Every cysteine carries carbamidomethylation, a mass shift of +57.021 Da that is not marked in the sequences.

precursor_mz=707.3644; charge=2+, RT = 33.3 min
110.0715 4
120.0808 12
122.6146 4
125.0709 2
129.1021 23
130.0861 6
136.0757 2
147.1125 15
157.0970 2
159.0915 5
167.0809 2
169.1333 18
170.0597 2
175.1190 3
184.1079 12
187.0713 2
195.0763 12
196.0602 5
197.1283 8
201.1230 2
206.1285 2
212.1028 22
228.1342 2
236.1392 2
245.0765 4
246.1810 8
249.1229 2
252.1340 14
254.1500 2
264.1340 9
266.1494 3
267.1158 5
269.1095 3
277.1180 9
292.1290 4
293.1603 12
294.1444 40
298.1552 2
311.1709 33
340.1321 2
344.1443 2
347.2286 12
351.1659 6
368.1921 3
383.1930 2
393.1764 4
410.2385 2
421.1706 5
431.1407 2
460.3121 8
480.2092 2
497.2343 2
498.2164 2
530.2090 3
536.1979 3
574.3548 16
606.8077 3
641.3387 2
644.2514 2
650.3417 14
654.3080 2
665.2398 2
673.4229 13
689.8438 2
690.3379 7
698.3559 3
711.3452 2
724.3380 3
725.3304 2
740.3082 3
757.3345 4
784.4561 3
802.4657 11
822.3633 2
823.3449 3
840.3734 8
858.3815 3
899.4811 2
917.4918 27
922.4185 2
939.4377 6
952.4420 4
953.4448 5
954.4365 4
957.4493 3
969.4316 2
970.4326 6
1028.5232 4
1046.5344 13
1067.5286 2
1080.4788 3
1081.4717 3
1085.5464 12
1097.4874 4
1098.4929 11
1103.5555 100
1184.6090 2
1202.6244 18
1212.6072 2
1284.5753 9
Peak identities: y1-H2O = 129.1021, y1-NH3 = 130.0861, y1 = 147.1125, internal-VG = 157.0970, internal-PV-CO = 169.1333, a2 = 184.1079, internal-GE = 187.0713, b2-NH3 = 195.0763, internal-PV = 197.1283, internal-TV = 201.1230, b2 = 212.1028, internal-NL = 228.1342, internal-ED = 245.0765, y2 = 246.1810, internal-PVG = 254.1500, b3-H2O = 293.1603, b3-NH3 = 294.1444, b3 = 311.1709, internal-DQ[+0.9840]V = 344.1443, y3 = 347.2286, b4-NH3 = 351.1659, b4 = 368.1921, internal-PVGE = 383.1930, internal-GEDQ[+0.9840] = 431.1407, y4 = 460.3121, b5-NH3 = 480.2092, b5 = 497.2343, internal-PVGED = 498.2164, y5 = 574.3548, y12-H2O^2 = 641.3387, y12^2 = 650.3417, y6 = 673.4229, prec-H2O^2 = 698.3559, y7-H2O = 784.4561, y7 = 802.4657, b8-H2O = 822.3633, b8-NH3 = 823.3449, b8 = 840.3734, y8-H2O = 899.4811, y8 = 917.4918, y9-H2O = 1028.5232, y9 = 1046.5344, y10-H2O = 1085.5464, y10 = 1103.5555, y11-H2O = 1184.6090, y11 = 1202.6244
Top hit: NPVGEDQ[+0.9840]VNLTVK, probability 99%
Modified residues: deamidation on Q7
Chemical formula: C60H100N16O23
Monoisotopic mass: 1412.7147 Da
Source protein: Myosin-binding protein C, cardiac-type (MYBPC3, Q14896)
Location: 755-767
Species: Homo sapiens
Residues the ladder does not order: none

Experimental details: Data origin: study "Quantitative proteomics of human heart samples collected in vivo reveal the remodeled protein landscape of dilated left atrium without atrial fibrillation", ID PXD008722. The specimen is from Homo sapiens. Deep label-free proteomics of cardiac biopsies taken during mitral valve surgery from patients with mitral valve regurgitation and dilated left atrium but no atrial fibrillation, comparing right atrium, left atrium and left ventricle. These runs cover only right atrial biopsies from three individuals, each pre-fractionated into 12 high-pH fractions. Recorded for this sample: material: right atrium biopsy; clinical group: mitral valve regurgitation; fraction: 2. Cleavage enzyme: trypsin. Instrument used: Q Exactive. Fragmentation used: HCD.